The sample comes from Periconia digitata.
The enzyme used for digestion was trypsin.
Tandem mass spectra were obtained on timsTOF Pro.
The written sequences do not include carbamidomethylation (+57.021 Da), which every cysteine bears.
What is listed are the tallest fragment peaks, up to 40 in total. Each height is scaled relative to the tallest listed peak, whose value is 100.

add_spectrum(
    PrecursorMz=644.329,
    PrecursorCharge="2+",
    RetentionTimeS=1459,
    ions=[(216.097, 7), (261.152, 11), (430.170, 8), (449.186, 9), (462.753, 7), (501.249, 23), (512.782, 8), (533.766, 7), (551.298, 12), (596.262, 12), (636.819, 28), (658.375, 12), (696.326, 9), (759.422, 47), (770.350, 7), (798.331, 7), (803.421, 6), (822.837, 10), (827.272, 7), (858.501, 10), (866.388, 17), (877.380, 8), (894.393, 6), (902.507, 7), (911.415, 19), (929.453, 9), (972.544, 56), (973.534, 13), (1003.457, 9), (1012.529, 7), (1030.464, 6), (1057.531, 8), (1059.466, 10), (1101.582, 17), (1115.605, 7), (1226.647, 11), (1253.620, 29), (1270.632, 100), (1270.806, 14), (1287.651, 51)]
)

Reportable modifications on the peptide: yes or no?
No modification to report.

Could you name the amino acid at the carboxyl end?
Lysine, symbol K.

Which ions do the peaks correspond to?
261.152 (y2); 430.170 (b3); 551.298 (y10++); 759.422 (y7); 798.331 (b7-NH3); 858.501 (y8); 911.415 (b8-NH3); 972.544 (y9); 1101.582 (y10)

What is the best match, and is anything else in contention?
WENVTNAIVNK
Confidence: 99%
Could also be: none

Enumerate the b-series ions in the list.
b3.

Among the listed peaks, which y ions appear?
y2, y7, y8, y9 and y10.

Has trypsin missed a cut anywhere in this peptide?
None present.

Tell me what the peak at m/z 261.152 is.
That's y2 at m/z 261.152, in other words the last 2 residues (NK), charge 1+.